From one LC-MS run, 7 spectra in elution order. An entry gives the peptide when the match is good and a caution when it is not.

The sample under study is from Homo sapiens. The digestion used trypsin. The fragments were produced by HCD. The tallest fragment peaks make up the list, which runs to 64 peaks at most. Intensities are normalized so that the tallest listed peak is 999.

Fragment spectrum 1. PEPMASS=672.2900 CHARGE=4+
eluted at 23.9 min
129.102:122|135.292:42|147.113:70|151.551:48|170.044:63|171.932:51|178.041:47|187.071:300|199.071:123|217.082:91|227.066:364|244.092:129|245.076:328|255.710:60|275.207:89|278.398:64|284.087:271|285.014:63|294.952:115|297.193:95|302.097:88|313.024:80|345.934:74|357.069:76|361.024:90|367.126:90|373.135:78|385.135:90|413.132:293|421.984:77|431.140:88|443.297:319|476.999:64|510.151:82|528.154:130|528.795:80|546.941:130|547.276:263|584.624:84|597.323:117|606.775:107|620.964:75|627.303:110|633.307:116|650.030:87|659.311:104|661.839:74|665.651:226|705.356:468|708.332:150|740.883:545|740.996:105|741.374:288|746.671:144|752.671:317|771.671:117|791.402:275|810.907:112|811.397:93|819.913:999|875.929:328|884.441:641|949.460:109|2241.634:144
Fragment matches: 147.113 [y1] | 275.207 [y2] | 443.297 [y4] | 528.795 [y10(2+)] | 597.323 [y11(2+)] | 661.839 [y12(2+)] | 705.356 [y13(2+)] | 740.883 [y14(2+)] | 791.402 [y15(2+)] | 819.913 [y16(2+)] | 546.941 [y16(3+)] | 884.441 [y17(2+)] | 752.671 [y21(3+)] | 245.076 [b2] | 302.097 [b3] | 431.140 [b4] | 129.102 [y1-18] | 810.907 [y16-18(2+)] | 811.397 [y16-17(2+)] | 875.929 [y17-17(2+)] | 227.066 [b2-18] | 284.087 [b3-18] | 413.132 [b4-18] | 528.154 [b5-18] | 217.082 [a2] | 187.071 [int. GE] | 297.193 [int. PAK]
Interpretation: EDGEDEN(deam)EEGTASEHGGQNKEPAKK, probability 0.60 or EDGEDENEEGTASEHGGQNKEPAKK isolated at M+1, probability 0.35
Neutral mass: 2685.131 Da

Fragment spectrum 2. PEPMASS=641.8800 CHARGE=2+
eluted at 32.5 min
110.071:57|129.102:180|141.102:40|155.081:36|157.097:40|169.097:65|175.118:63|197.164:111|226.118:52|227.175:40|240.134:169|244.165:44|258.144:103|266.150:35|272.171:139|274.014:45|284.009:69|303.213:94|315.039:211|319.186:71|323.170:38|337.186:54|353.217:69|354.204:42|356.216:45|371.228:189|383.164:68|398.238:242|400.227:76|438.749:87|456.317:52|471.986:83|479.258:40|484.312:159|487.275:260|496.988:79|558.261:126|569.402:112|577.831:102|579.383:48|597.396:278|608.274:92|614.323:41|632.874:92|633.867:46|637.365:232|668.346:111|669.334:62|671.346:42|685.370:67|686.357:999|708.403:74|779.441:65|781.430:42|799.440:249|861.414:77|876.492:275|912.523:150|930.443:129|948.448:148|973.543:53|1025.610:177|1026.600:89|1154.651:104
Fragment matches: 303.213 [y2] | 686.357 [y6] | 799.440 [y7] | 400.227 [y7(2+)] | 912.523 [y8] | 1025.610 [y9] | 1154.651 [y10] | 577.831 [y10(2+)] | 258.144 [b2] | 371.228 [b3] | 484.312 [b4] | 597.396 [b5] | 129.102 [y1-18] | 669.334 [y6-17] | 240.134 [b2-18] | 353.217 [b3-18] | 354.204 [b3-17] | 579.383 [b5-18] | 456.317 [a4] | 569.402 [a5] | 632.874 [p-18(2+)] | 155.081 [int. PG] | 227.175 [int. LL] | 356.216 [int. ELL]
Interpretation: KELLLPGNN(deam)RK, probability 0.85 or KELLLPGN(deam)NRK, probability 0.15
Formula: C56H99N17O17 | Bond coverage: 6 of 10 | Neutral mass: 1281.745 Da

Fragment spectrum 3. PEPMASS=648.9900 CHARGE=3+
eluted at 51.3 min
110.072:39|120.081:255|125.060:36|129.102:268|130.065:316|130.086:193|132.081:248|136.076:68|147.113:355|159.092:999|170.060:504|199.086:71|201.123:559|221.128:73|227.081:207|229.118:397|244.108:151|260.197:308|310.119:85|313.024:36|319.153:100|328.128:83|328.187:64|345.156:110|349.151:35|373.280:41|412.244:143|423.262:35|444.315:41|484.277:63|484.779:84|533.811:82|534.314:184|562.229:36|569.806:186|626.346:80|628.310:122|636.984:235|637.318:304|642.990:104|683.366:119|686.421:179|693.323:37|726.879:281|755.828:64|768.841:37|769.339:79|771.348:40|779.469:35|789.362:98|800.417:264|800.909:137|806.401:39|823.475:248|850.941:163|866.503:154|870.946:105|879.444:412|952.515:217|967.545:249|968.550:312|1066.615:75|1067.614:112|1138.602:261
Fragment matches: 147.113 [y1] | 260.197 [y2] | 373.280 [y3] | 444.315 [y4] | 686.421 [y6] | 823.475 [y7] | 412.244 [y7(2+)] | 952.515 [y8] | 1138.602 [y9] | 569.806 [y9(2+)] | 626.346 [y10(2+)] | 683.366 [y11(2+)] | 726.879 [y12(2+)] | 800.417 [y13(2+)] | 850.941 [y14(2+)] | 879.444 [y15(2+)] | 244.108 [b2] | 345.156 [b3] | 129.102 [y1-18] | 130.086 [y1-17] | 870.946 [y15-17(2+)] | 789.362 [b7-17] | 642.990 [p-17(3+)] | 349.151 [int. FSN] | 110.072 [H immonium] | 120.081 [F immonium] | 159.092 [W immonium]
Interpretation: WGTFSNLWEHNQAIIK isolated at M+1, probability 0.90
Formula: C91H130N24O24 | Bond coverage: 14 of 15 | Neutral mass: 1943.948 Da (M+1 peak)

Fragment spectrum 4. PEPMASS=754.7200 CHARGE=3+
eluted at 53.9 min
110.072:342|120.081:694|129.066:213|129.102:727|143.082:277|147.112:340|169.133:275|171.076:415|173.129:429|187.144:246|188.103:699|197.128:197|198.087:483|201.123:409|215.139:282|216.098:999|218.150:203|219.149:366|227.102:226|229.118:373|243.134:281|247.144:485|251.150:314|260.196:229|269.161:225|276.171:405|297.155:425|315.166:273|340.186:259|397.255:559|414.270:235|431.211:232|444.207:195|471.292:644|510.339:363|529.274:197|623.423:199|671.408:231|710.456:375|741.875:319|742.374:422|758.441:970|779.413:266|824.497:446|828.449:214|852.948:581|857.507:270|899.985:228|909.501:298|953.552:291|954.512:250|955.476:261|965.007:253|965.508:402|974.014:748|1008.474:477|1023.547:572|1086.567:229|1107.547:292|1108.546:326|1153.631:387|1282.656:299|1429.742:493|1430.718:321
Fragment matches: 147.112 [y1] | 260.196 [y2] | 397.255 [y3] | 510.339 [y4] | 623.423 [y5] | 710.456 [y6] | 824.497 [y7] | 953.552 [y8] | 1153.631 [y10] | 1282.656 [y11] | 1429.742 [y12] | 779.413 [y13(2+)] | 852.948 [y14(2+)] | 909.501 [y15(2+)] | 974.014 [y16(2+)] | 1023.547 [y17(2+)] | 216.098 [b2] | 315.166 [b3] | 444.207 [b4] | 129.102 [y1-18] | 965.007 [y16-18(2+)] | 965.508 [y16-17(2+)] | 198.087 [b2-18] | 297.155 [b3-18] | 188.103 [a2] | 173.129 [int. TV-28] | 201.123 [int. TV] | 215.139 [int. EI-28] | 229.118 [int. VE] | 243.134 [int. EI] | 251.150 [int. LH] | 276.171 [int. FK] | 110.072 [H immonium] | 120.081 [F immonium]
Interpretation: NTVEIFKFEEAENSLLHLK isolated at M+1, probability 0.90
Formula: C103H161N25O32 | Bond coverage: 16 of 18 | Neutral mass: 2261.138 Da (M+1 peak)

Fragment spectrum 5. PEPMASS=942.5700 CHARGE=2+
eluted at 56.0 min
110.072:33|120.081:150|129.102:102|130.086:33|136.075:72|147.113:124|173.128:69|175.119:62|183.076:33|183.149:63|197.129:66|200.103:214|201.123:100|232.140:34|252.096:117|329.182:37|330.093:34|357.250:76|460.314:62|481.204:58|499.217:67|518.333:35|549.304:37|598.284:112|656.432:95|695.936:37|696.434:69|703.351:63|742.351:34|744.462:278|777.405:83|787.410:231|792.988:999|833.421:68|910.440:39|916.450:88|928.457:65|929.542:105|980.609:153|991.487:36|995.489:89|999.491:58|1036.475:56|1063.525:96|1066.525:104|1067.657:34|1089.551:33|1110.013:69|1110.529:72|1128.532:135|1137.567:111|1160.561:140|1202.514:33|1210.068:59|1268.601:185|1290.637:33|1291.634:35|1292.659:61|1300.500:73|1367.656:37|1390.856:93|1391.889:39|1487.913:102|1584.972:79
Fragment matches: 147.113 [y1] | 460.314 [y4] | 656.432 [y6] | 980.609 [y9] | 1390.856 [y13] | 695.936 [y13(2+)] | 1487.913 [y14] | 744.462 [y14(2+)] | 1584.972 [y15] | 792.988 [y15(2+)] | 200.103 [b2] | 129.102 [y1-18] | 130.086 [y1-17] | 183.076 [b2-17] | 518.333 [int. PPPLL] | 696.434 [y13(2+) iso1]
Interpretation: AQVPPPLLSPQVPVSLLK isolated at M+1, probability 0.90
Formula: C89H151N21O23 | Bond coverage: 8 of 17 | Neutral mass: 1883.125 Da (M+1 peak)

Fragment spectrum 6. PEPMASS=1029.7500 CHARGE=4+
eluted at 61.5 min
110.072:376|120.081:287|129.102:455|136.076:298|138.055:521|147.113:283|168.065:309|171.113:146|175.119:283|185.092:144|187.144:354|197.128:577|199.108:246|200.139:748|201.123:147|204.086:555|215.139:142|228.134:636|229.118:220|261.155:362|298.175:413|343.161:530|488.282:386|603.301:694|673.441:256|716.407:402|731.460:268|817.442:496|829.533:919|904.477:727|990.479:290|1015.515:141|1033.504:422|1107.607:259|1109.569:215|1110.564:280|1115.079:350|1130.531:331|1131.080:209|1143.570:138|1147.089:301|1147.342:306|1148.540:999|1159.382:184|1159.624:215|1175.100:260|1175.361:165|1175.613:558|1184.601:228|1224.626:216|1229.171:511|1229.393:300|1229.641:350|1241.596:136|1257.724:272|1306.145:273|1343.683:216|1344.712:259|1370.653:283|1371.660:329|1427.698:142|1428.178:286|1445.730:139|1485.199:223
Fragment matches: 147.113 [y1] | 261.155 [y2] | 488.282 [y4] | 603.301 [y5] | 716.407 [y6] | 817.442 [y7] | 904.477 [y8] | 1033.504 [y9] | 1148.540 [y10] | 990.479 [y34(4+)] | 829.533 [b8] | 1257.724 [b12] | 1184.601 [b21(2+)] | 1241.596 [b22(2+)] | 1306.145 [b23(2+)] | 1370.653 [b24(2+)] | 1427.698 [b25(2+)] | 1015.515 [y9-18] | 1130.531 [y10-18] | 129.102 [a2] | 298.175 [int. IPS] | 343.161 [int. NLD] | 673.441 [int. PVLHLI] | 110.072 [H immonium] | 120.081 [F immonium]
Interpretation: GVPVLHLIPSPFPEVWHTMDDNEENLDESTIDNLNK isolated at M+1, probability 0.85 or something unlisted, probability 0.15
Formula: C182H276N46O61S | Bond coverage: 17 of 35 | Neutral mass: 4114.971 Da (M+1 peak)

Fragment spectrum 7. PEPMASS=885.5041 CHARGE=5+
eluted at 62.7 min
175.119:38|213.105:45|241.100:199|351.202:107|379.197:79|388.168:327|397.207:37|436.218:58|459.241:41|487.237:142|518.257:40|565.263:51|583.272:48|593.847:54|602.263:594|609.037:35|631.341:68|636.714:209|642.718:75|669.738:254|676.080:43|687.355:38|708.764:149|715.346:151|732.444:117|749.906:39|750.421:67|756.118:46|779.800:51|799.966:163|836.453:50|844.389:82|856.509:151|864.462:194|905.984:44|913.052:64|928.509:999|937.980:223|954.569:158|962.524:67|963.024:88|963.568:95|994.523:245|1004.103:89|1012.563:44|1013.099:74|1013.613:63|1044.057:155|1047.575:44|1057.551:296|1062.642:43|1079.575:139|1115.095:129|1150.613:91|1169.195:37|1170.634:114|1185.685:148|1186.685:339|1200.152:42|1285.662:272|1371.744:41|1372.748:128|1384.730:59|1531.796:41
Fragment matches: 749.906 [y12(2+)] | 864.462 [y15(2+)] | 937.980 [y16(2+)] | 994.523 [y17(2+)] | 1044.057 [y18(2+)] | 1079.575 [y19(2+)] | 1115.095 [y20(2+)] | 1150.613 [y21(2+)] | 1200.152 [y22(2+)] | 799.966 [b14(2+)] | 856.509 [b15(2+)] | 913.052 [b16(2+)] | 609.037 [b16(3+)] | 963.568 [b17(2+)] | 642.718 [b17(3+)] | 1013.099 [b18(2+)] | 1062.642 [b19(2+)] | 708.764 [b19(3+)] | 732.444 [b20(3+)] | 756.118 [b21(3+)] | 1169.195 [b22(2+)] | 779.800 [b22(3+)] | 905.984 [y16-64(2+)] | 962.524 [y17-64(2+)] | 1047.575 [y19-64(2+)] | 954.569 [b17-18(2+)] | 1004.103 [b18-18(2+)] | 963.024 [y17-64(2+) iso1]
Interpretation: KVTVNVLSPRYEIVIITVVAAAVIM(ox)GTAGLSTYLYNRQRK, probability 0.90
Formula: C200H336N54O56S | Bond coverage: 13 of 39 | Neutral mass: 4422.484 Da
Another precursor seems to contribute: EPAVGEPAEVTTTVLVR (2+, m/z 884.48): 175.119 [y1] | 397.207 [b4] | 583.272 [b6] | 1185.685 [y11] | 1371.744 [y13]